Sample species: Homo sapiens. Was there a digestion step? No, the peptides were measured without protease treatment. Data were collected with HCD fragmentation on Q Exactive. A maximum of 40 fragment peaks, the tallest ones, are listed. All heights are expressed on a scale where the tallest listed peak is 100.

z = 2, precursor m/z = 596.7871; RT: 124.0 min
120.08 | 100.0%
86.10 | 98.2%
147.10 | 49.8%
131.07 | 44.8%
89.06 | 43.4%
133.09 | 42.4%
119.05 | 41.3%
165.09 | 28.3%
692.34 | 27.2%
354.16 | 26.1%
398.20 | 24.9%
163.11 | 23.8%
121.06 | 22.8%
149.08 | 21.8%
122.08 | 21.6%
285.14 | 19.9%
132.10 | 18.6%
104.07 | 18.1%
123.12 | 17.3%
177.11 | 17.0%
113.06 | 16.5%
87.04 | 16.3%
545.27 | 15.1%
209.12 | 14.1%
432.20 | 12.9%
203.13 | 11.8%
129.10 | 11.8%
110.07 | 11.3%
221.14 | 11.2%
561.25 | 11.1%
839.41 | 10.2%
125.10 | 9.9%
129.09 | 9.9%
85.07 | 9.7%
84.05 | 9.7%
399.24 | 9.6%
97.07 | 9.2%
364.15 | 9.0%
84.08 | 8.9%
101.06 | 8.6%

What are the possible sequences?
[Gln->pyro-Glu]-QELFFFHEL
Assignment confidence: confident

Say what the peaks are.
84.05: a1
86.10: Imm-L/I
110.07: Imm-H
120.08: Imm-F
132.10: y1
354.16: b3
398.20: y3
432.20: internal FFH
545.27: y4
561.25: internal FFHE
692.34: y5
839.41: y6